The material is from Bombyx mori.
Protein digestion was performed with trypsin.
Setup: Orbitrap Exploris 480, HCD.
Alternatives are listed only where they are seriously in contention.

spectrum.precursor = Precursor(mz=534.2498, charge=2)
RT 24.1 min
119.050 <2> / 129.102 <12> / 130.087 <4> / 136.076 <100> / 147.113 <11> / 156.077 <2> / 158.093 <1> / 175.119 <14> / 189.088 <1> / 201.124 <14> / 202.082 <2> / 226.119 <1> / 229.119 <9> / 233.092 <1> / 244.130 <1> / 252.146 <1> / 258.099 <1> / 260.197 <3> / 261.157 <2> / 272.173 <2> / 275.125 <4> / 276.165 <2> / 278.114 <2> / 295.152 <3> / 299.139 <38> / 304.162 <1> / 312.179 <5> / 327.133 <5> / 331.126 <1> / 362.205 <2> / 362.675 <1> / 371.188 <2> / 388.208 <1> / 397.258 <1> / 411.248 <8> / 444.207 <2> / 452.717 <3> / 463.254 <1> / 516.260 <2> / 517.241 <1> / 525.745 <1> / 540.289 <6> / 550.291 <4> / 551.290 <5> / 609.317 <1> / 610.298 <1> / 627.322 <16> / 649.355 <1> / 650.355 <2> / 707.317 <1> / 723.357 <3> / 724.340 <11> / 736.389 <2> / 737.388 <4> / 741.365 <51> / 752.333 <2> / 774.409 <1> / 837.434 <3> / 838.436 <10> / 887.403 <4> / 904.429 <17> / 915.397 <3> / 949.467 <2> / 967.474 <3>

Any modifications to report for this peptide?
Nope.

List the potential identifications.
YYNSEVHR
Assignment confidence: high, 99%

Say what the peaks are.
* 175.119 = y1 +R
* 312.179 = y2 +H
* 411.248 = y3 +V
* 540.289 = y4 +E
* 627.322 = y5 +S
* 741.365 = y6 +N
* 371.188 = y6++
* 904.429 = y7 +Y
* 452.717 = y7++
* 327.133 = b2 +YY
* 158.093 = y1-NH3
* 295.152 = y2-NH3
* 609.317 = y5-H2O
* 610.298 = y5-NH3
* 723.357 = y6-H2O
* 724.340 = y6-NH3
* 362.675 = y6-NH3++
* 887.403 = y7-NH3
* 444.207 = y7-NH3++
* 299.139 = a2
* 202.082 = int(NS)
* 278.114 = int(YN)
* 331.126 = int(NSE)
* 136.076 = Imm-Y
Looks chimeric with: VETSVSTTNK (2+, m/z 533.28): y1 147.113, b2 229.119, y2 261.157, y3 362.205, y4 463.254, y6 649.355, y7 736.389, y8 837.434